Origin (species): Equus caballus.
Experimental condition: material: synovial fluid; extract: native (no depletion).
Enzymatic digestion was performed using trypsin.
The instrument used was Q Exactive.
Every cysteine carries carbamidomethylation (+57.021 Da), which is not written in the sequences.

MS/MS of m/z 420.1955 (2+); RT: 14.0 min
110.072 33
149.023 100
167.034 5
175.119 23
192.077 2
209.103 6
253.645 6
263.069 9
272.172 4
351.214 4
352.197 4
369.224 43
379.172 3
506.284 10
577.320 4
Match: M[+15.9949]DAHPPR
P(correct): 99%
PTMs: oxidation on M1
Formula: C34H54N12O11S
Monoisotopic mass: 838.3756 Da
Precursor mass error: +1.0 ppm
Matched intensity: 57%
Cleavages seen: 5 of 6
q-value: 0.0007
Observed mass: 838.376 Da
Residues whose order the peaks leave open: M1-D2
Interpreted peaks: 110.07 [immonium H] | 175.12 [y1] | 209.10 [AH internal] | 253.65 [y4++] | 263.07 [b2] | 272.17 [y2] | 351.21 [y3-H2O] | 352.20 [y3-NH3] | 369.22 [y3] | 506.28 [y4] | 577.32 [y5]